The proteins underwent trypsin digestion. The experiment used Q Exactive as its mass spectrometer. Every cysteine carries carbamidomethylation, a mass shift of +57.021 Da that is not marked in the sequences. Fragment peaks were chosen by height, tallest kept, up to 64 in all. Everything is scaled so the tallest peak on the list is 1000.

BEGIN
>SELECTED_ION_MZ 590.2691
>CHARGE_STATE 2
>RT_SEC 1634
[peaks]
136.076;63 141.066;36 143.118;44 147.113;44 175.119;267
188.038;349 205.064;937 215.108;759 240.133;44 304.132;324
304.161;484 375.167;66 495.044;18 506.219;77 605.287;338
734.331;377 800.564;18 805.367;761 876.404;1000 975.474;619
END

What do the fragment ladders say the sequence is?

The neutral mass calculated from the precursor m/z 590.2691 and charge 2+ is 1178.524 Da.

From the C-terminus, the y series, with water plus one proton (19.018) as its origin:
y1 175.119: +156.101 = R
y2 304.161: +129.042 = E
y4 506.219: +202.058 = possibly A + M, or D + S
y5 605.287: +99.068 = V
y6 734.331: +129.044 = E
y7 805.367: +71.036 = A
y8 876.404: +71.037 = A
y9 975.474: +99.070 = V
MH+ exceeds the last y ion by 204.06, corresponding to possibly G + M(+15.99)

b ions, from the N-terminus, starting at a proton (1.007):
b2 205.064: +204.057 = possibly G + M(+15.99)
b3 304.132: +99.068 = V
b4 375.167: +71.035 = A

Sequence with mass gaps: [204.057 Da]VAAEV[202.058 Da]ER.

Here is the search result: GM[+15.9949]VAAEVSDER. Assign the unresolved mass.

- GM[+15.9949]: calculated 204.057, observed 204.057
- SD: calculated 202.059, observed 202.058
Its calculated mass is 1178.524 Da, and the precursor gives 1178.524.

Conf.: 99%
Ions assigned: y1 (175.119); y2 (304.161); y4 (506.219); y5 (605.287); y6 (734.331); y7 (805.367); y8 (876.404); y9 (975.474); b2 (205.064); b3 (304.132); b4 (375.167); b2-CH4SO (141.066); b3-CH4SO (240.133)